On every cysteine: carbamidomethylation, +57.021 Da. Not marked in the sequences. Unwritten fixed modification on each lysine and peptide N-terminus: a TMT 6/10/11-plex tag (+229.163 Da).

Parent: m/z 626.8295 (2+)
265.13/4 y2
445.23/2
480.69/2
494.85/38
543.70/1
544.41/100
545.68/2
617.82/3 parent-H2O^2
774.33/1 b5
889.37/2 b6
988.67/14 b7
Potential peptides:
- CLAAEDVVF: good
Bond coverage: 3 of 8
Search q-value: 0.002
Protein: Propionyl-CoA carboxylase alpha chain, mitochondrial (PCCA, P05165)
Residues: 155-163
Protein's organism: Homo sapiens
Precursor neutral mass: 1251.644 Da
Termini: one end was not made by the enzyme
Residues whose order the peaks leave open: C1-E5, V8-F9

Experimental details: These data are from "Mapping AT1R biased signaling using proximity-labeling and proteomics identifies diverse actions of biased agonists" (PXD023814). organism=Homo sapiens. Conditions of this sample: material: cells (streptavidin-enriched proximity-labeled proteins); genotype: doxycycline-inducible AT1R-APEX overexpression; extract: biotin-streptavidin enrichment; method: TMT multiplexed labeling, Orbitrap. Digestion of the proteins employed trypsin. Tandem mass spectra were obtained by CID. Fragment masses are of low resolution, good to about 0.5 m/z.